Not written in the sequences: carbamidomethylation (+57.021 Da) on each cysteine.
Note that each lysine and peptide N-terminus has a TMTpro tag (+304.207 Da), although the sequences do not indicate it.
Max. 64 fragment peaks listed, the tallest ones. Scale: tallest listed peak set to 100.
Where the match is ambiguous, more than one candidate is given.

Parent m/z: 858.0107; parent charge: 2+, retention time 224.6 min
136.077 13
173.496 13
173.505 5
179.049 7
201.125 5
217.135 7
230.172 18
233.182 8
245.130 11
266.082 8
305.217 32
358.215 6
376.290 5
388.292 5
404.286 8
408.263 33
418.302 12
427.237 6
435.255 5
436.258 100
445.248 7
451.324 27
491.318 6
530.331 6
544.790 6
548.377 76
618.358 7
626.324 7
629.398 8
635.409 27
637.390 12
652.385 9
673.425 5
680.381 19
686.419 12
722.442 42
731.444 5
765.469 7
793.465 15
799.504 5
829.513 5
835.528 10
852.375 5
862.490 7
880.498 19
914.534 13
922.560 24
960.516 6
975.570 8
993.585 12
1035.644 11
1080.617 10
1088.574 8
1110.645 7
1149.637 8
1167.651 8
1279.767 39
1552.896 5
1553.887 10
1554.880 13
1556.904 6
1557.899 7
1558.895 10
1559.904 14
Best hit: MPFLSISSPK (confident)
Chemical formula: C67[13C]14H133N13[15N]4O20S | Explained intensity: 66% | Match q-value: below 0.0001
Identified fragments:
136.077 13 ?
173.496 13 ?
173.505 5 ?
179.049 7 ?
201.125 5 internal LS
217.135 7 internal PF-CO
230.172 18 ?
233.182 8 ?
245.130 11 internal PF
266.082 8 ?
305.217 32 whole tag
358.215 6 internal PFL
376.290 5 ?
388.292 5 ?
404.286 8 ?
408.263 33 a(1)
418.302 12 ?
427.237 6 ?
435.255 5 ?
436.258 100 b(1)
445.248 7 internal PFLS
451.324 27 y(1)
491.318 6 ?
530.331 6 ?
544.790 6 ?
548.377 76 y(2)
618.358 7 ?
626.324 7 ?
629.398 8 ?
635.409 27 y(3)
637.390 12 ?
652.385 9 a(3)
673.425 5 ?
680.381 19 b(3)
686.419 12 ?
722.442 42 y(4)
731.444 5 ?
765.469 7 a(4)
793.465 15 b(4)
799.504 5 ?
829.513 5 ?
835.528 10 y(5)
852.375 5 ?
862.490 7 b(5)-H2O
880.498 19 b(5)
914.534 13 ?
922.560 24 y(6)
960.516 6 ?
975.570 8 b(6)-H2O
993.585 12 b(6)
1035.644 11 y(7)
1080.617 10 b(7)
1088.574 8 ?
1110.645 7 ?
1149.637 8 b(8)-H2O
1167.651 8 b(8)
1279.767 39 y(9)
1552.896 5 ?
1553.887 10 ?
1554.880 13 ?
1556.904 6 ?
1557.899 7 ?
1558.895 10 ?
1559.904 14 ?

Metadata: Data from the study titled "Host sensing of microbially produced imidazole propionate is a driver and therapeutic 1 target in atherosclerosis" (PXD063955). Taxon: Mus musculus. Enzyme used for proteolysis: trypsin. Instrument: Orbitrap Fusion (fragmentation by HCD).